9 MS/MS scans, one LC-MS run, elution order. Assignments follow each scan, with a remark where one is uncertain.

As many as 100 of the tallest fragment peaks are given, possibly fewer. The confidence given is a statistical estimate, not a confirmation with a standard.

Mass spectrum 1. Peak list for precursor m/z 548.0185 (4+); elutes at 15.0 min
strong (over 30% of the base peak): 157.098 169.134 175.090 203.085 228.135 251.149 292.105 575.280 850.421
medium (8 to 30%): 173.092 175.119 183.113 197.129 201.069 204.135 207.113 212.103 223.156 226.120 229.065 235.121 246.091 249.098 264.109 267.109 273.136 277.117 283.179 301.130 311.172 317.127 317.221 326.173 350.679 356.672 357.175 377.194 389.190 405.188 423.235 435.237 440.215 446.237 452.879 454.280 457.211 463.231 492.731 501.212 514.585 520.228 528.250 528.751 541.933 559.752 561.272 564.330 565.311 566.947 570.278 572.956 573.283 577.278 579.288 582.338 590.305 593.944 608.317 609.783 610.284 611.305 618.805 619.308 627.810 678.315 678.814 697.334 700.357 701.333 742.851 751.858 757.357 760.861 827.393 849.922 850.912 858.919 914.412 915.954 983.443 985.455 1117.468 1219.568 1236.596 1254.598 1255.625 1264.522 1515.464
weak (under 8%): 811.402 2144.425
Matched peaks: 204.135 y_2, 317.221 y_3, 454.280 y_4, 582.338 y_5, 579.288 y_11²⁺, 1254.598 y_12, 627.810 y_12²⁺, 760.861 y_14²⁺, 858.919 y_16²⁺, 572.956 y_16³⁺, 915.954 y_17²⁺, 678.315 y_19³⁺, 157.098 b_2, 228.135 b_3, 570.278 b_6, 678.814 b_14²⁺, 452.879 b_14³⁺, 565.311 y_5-NH3, 751.858 y_14-H2O²⁺, 849.922 y_16-H2O²⁺, 850.421 y_16-NH3²⁺, 311.172 internal NPV, 317.127 internal AMN, 326.173 internal PVE, 440.215 internal NPVE, 463.231 internal PVEH
Possible identities:
1. GVAMNPVEHPH(ox)GGGNHQHIGK: 50%
2. GVAMNPVEHP(ox)HGGGNHQHIGK: 15%
3. GVAMNPVEHPHGGGNH(ox)QHIGK: 10%
4. something unlisted: 25%
Neutral mass: 2188.045 Da

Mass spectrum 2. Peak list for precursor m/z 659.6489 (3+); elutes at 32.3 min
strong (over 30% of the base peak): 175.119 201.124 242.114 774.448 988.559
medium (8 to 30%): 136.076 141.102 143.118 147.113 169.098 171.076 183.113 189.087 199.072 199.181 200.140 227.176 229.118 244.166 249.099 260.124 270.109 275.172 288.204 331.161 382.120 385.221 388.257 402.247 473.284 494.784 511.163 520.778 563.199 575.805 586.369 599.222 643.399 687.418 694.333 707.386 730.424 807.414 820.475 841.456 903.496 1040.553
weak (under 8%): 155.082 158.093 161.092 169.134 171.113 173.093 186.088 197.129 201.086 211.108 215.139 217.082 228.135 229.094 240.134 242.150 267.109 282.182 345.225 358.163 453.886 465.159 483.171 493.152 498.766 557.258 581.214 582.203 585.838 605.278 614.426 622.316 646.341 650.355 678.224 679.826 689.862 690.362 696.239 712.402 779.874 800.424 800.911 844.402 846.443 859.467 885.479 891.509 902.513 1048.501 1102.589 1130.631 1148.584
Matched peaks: 175.119 y_1, 288.204 y_2, 402.247 y_3, 473.284 y_4, 586.369 y_5, 687.418 y_6, 774.448 y_7, 903.496 y_8, 1040.553 y_9, 520.778 y_9²⁺, 229.118 b_2, 382.120 b_3, 511.163 b_4, 582.203 b_5, 696.239 b_6, 158.093 y_1-NH3, 385.221 y_3-NH3, 885.479 y_8-H2O, 575.805 y_10-H2O²⁺, 689.862 y_12-NH3²⁺, 211.108 b_2-H2O, 493.152 b_4-H2O, 201.124 a_2, 483.171 a_4, 690.362 y_12-NH3²⁺ isotope
Possible identities:
1. DLEEANIQHESTLANLR with an aluminium ion in place of three protons (+23.958 Da); the site is not settled: 90%
Neutral mass: 1975.925 Da

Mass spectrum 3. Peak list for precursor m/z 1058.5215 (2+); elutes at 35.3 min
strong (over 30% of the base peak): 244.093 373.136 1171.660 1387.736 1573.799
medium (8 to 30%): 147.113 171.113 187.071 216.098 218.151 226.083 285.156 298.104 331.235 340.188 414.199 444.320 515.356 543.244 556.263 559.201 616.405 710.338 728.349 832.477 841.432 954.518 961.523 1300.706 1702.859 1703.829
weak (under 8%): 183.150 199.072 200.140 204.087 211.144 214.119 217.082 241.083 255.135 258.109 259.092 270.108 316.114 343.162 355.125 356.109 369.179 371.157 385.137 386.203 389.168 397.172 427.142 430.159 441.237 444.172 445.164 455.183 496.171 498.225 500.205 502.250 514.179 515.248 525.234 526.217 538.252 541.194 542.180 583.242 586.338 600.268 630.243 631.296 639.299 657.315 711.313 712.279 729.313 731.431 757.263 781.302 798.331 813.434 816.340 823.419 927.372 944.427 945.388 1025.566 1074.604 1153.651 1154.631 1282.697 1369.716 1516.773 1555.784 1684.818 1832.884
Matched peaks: none
Possible identities: unassigned
Neutral mass: 2115.028 Da

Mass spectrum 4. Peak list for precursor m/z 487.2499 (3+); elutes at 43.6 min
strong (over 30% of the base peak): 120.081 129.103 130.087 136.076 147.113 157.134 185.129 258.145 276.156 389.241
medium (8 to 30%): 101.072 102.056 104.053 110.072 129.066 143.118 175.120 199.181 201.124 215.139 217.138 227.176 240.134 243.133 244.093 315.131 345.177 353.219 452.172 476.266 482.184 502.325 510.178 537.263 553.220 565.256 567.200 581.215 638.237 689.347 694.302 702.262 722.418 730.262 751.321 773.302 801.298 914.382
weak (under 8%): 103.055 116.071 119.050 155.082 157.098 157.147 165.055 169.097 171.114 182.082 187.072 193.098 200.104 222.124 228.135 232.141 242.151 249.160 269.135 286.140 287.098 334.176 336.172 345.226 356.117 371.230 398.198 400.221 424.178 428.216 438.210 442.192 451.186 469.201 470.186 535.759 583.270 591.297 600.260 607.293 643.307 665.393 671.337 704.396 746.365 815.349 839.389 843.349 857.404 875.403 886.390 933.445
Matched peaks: 147.113 y_1, 276.156 y_2, 389.241 y_3, 502.325 y_4, 665.393 y_5, 185.129 b_2, 242.151 b_3, 452.172 b_5, 565.256 b_6, 694.302 b_7, 129.103 y_1-H2O, 130.087 y_1-NH3, 258.145 y_2-H2O, 371.230 y_3-H2O, 157.134 a_2, 424.178 a_5, 537.263 a_6, 101.072 internal AG-CO, 129.066 internal AG, 199.181 internal LL-CO, 200.104 internal AGA, 215.139 internal IE-CO, 227.176 internal LL, 243.133 internal IE, 102.056 Imm-E, 136.076 Imm-Y
Possible identities:
1. LAGADIETYLLEK with an aluminium ion in place of three protons (+23.958 Da); the site is not settled: 90%
Neutral mass: 1458.728 Da

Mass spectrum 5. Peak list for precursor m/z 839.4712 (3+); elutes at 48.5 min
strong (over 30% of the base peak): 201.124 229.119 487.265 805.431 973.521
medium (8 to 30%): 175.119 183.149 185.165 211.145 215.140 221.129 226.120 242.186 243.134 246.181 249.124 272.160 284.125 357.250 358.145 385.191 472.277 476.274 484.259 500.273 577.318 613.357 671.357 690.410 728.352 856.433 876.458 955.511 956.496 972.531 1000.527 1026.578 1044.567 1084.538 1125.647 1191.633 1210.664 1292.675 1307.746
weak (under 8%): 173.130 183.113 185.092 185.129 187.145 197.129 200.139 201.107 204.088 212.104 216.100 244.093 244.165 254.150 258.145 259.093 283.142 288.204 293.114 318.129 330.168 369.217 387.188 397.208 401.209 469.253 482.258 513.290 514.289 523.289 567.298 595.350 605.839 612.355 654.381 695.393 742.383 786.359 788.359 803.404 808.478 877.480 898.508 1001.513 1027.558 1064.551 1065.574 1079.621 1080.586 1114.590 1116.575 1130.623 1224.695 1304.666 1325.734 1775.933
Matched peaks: 246.181 y_2, 476.274 y_4, 577.318 y_5, 690.410 y_6, 805.431 y_7, 876.458 y_8, 973.521 y_9, 487.265 y_9²⁺, 1044.567 y_10, 1191.633 y_11, 1292.675 y_12, 1775.933 y_17, 229.119 b_2, 330.168 b_3, 387.188 b_4, 500.273 b_5, 613.357 b_6, 1026.578 b_10, 1125.647 b_11, 1224.695 b_12, 1325.734 b_13, 955.511 y_9-H2O, 956.496 y_9-NH3, 482.258 b_5-H2O, 595.350 b_6-H2O, 1307.746 b_13-H2O, 654.381 b_13-H2O²⁺, 201.124 a_2, 472.277 a_5, 187.145 internal LT-CO, 197.129 internal LT-H2O, 215.140 internal LT, 221.129 internal TF-CO, 242.186 internal LK, 249.124 internal TF, 254.150 internal TGI-H2O, 272.160 internal TGI, 284.125 internal PAN(deam), 385.191 internal PGMV, 397.208 internal PAN(deam)L, 484.259 internal PGMVV
Possible identities:
1. VETGILKPGMVVTFAPAN(deam)LTTEVK: 99%
Elemental formula: C114H190N26O35S | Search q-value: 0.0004 | Neutral mass: 2515.392 Da | Residues the ladder does not order: V1-E2, P8-M10, T21-E22, V23-K24

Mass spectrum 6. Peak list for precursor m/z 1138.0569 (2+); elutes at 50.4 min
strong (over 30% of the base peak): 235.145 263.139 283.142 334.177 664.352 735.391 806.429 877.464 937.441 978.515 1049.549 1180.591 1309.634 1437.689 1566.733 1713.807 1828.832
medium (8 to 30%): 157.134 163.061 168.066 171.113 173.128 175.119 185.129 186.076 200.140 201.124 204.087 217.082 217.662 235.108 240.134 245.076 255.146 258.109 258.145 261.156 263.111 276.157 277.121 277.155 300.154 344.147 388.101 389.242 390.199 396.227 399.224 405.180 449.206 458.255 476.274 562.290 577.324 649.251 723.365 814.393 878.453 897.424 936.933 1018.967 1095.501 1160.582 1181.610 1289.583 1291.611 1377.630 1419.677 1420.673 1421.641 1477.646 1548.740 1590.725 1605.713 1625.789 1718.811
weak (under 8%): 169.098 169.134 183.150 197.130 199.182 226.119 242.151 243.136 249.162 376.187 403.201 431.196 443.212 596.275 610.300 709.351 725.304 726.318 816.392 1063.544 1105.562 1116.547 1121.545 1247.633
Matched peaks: 276.157 y_2, 389.242 y_3, 476.274 y_4, 577.324 y_5, 664.352 y_6, 735.391 y_7, 806.429 y_8, 877.464 y_9, 978.515 y_10, 1049.549 y_11, 1180.591 y_12, 1309.634 y_13, 1437.689 y_14, 1566.733 y_15, 1713.807 y_16, 1828.832 y_17, 263.139 b_2, 334.177 b_3, 562.290 b_5, 709.351 b_6, 1095.501 b_9, 258.145 y_2-H2O, 1291.611 y_13-H2O, 1419.677 y_14-H2O, 1420.673 y_14-NH3, 1548.740 y_15-H2O, 235.145 a_2, 157.134 internal AL-CO, 171.113 internal VA, 173.128 internal SL-CO, 185.129 internal AL, 201.124 internal SL, 243.136 internal LE, 258.109 internal EQ, 277.121 internal FE, 300.154 internal ALD, 376.187 internal LDF, 399.224 internal VALD, 405.180 internal FEQ
Possible identities:
1. YVALDFEQEMATAAASTSLEK: 99%
Elemental formula: C99H155N23O36S | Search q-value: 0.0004 | Neutral mass: 2274.099 Da | Residues the ladder does not order: Y1-V2, E20-K21

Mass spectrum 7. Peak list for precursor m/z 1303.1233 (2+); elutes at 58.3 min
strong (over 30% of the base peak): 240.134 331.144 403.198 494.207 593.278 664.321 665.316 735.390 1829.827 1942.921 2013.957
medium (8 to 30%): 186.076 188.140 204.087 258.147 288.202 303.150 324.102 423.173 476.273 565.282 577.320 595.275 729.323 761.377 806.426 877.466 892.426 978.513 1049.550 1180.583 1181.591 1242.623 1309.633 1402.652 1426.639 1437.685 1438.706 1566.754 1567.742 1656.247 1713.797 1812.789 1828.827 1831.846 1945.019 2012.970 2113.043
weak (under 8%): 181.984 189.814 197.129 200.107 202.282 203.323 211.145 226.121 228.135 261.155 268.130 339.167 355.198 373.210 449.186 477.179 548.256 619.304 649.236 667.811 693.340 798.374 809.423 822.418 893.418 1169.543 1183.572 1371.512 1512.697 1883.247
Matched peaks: 476.273 y_4, 577.320 y_5, 735.390 y_7, 806.426 y_8, 877.466 y_9, 978.513 y_10, 1049.550 y_11, 1180.583 y_12, 1309.633 y_13, 1437.685 y_14, 1713.797 y_16, 1828.827 y_17, 2012.970 y_19, 331.144 b_2, 494.207 b_3, 593.278 b_4, 892.426 b_7, 258.147 y_2-H2O, 303.150 a_2, 565.282 a_4, 324.102 internal C(cam)Y, 423.173 internal C(cam)YV, 2013.957 y_19 isotope
Possible identities:
1. (cam)-LC(cam)YVALDFEQEMATAAASTSLEK: 90%
Elemental formula: C112H177N27O40S2 | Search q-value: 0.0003 | Neutral mass: 2604.232 Da | Residues the ladder does not order: L1-C2, A5-L6, F8-E9, A17-S18, S20-K23

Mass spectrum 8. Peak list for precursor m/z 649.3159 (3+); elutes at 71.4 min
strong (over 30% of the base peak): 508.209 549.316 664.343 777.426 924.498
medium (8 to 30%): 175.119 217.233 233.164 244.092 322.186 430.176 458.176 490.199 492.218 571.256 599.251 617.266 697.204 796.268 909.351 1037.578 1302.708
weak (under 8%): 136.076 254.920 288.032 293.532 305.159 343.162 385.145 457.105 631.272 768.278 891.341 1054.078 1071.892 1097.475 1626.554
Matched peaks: 175.119 y_1, 322.186 y_2, 549.316 y_4, 664.343 y_5, 777.426 y_6, 924.498 y_7, 1037.578 y_8, 244.092 b_2, 697.204 b_6, 796.268 b_7, 909.351 b_8, 305.159 y_2-NH3, 891.341 b_8-H2O, 768.278 a_7, 343.162 internal QDV
Possible identities:
1. DQEGQDVLLFIDNIFR and an aluminium ion in place of three protons (+23.958 Da), position not fixed by the fragments: 90%
Neutral mass: 1944.926 Da

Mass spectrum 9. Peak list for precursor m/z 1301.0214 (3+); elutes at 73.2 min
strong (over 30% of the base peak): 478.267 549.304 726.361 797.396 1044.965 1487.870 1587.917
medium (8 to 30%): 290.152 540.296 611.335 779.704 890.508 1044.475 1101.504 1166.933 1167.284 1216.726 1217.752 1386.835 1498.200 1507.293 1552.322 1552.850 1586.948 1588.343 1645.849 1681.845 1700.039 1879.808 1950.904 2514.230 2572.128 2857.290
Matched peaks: 478.267 y_4, 549.304 y_5, 890.508 y_8, 1216.726 y_11, 1386.835 y_13, 1487.870 y_14, 1586.948 y_15, 1700.039 y_16, 1552.850 y_28²⁺, 1588.343 y_29²⁺, 1645.849 y_30²⁺, 290.152 b_3, 540.296 b_5, 611.335 b_6, 726.361 b_7, 797.396 b_8, 1044.965 b_19²⁺, 1101.504 b_20²⁺
Possible identities:
1. FAAIHADAPEFVDMSVEQ(deam)EILVTGIKVVDLLAPYAK: 60%
2. FAAIHADAPEFVDMSVEQEILVTGIKVVDLLAPYAK picked at isotope +1: 5%
3. something unlisted: 35%
Neutral mass: 3900.042 Da

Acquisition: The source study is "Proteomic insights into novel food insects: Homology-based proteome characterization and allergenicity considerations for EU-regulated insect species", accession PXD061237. Six edible insect species were profiled by nanoflow LC-MS/MS to build homology-based protein databases and detect allergens. The design compares species rather than treatments. Dried whole insects milled to powder; heterogeneous phase digestion with trypsin after TCEP reduction and IAA alkylation; nano-HPLC C18 (short 12 min or long 92 min gradient), Q Exactive DDA top 10. Sample details: material: dried whole insect powder. Proteins were digested with trypsin. The measurements were made on Q Exactive HF.